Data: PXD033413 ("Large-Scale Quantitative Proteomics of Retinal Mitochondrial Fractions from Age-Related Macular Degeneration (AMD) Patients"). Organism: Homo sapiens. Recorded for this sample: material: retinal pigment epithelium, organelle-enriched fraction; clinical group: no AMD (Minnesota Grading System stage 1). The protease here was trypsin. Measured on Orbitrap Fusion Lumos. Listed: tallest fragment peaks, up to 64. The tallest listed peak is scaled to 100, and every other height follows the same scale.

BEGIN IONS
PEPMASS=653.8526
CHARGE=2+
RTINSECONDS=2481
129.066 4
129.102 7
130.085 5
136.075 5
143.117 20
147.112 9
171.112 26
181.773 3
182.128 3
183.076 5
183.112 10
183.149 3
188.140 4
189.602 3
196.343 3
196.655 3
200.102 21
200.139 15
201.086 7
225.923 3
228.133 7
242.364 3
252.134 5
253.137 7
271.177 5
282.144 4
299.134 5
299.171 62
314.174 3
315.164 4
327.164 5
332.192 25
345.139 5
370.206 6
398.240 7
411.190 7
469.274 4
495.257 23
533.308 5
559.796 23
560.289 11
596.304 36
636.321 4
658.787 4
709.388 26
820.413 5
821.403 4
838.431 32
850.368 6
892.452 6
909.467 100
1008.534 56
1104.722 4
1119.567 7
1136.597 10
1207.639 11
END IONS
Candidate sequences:
1. VAQVAEITYGQK (99%)
Modifications: none; Molecular formula: C58H95N15O19; Precursor error: -1.7 ppm; Backbone bonds with an ion: 10 of 11; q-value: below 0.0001; Protein's organism: Homo sapiens; Neutral mass: 1305.691 Da; Residues the ladder does not order: G10-Q11
Matched peaks: 147.112 y1; 332.192 y3; 495.257 y4; 596.304 y5; 709.388 y6; 838.431 y7; 909.467 y8; 1008.534 y9; 1136.597 y10; 1207.639 y11; 171.112 b2; 299.171 b3; 398.240 b4; 469.274 b5; 129.102 y1-H2O; 130.085 y1-NH3; 315.164 y3-NH3; 820.413 y7-H2O; 821.403 y7-NH3; 1119.567 y10-NH3; 559.796 y10-H2O^2; 560.289 y10-NH3^2; 282.144 b3-NH3; 143.117 a2; 271.177 a3; 183.076 AE-H2O internal; 200.102 AQ internal; 200.139 QV-CO internal; 201.086 AE internal; 228.133 QV internal; 314.174 AEI internal; 370.206 AQVA internal; 136.075 imm Y